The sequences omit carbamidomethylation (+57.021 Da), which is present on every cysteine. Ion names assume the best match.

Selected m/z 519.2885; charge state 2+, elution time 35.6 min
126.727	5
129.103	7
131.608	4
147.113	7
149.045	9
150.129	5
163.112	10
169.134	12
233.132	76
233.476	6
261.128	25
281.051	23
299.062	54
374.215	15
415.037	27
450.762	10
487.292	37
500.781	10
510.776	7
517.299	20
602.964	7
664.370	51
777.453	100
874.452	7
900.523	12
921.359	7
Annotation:
mz,ion
147.113,y1
517.299,y4
664.370,y5
777.453,y6
261.128,b2
374.215,b3
129.103,y1-H2O
874.452,b7-NH3
233.132,a2
487.292,precursor-CH4SO(2+)
510.776,precursor-NH3(2+)
Matches:
#1 M[+15.9949]ILFLQEK 99%
Chemical formula: C48H80N10O13S
Precursor error: -0.2 ppm
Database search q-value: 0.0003
Protein match: Miniconductance mechanosensitive channel MscM (mscM, A0A0D8FUT0)
Residues: 325-332
Species: Ferrimicrobium acidiphilum
Precursor neutral mass: 1036.562 Da
Stretches of unproven order: M1-I2, L5-E7

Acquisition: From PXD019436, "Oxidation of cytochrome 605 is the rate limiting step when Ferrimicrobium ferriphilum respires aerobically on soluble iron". The sample material stems from Ferrimicrobium acidiphilum DSM 19497. The sample: strain: DSM 19497; material: cells. Proteins were subjected to digestion with trypsin. Instrument: Orbitrap Fusion, HCD.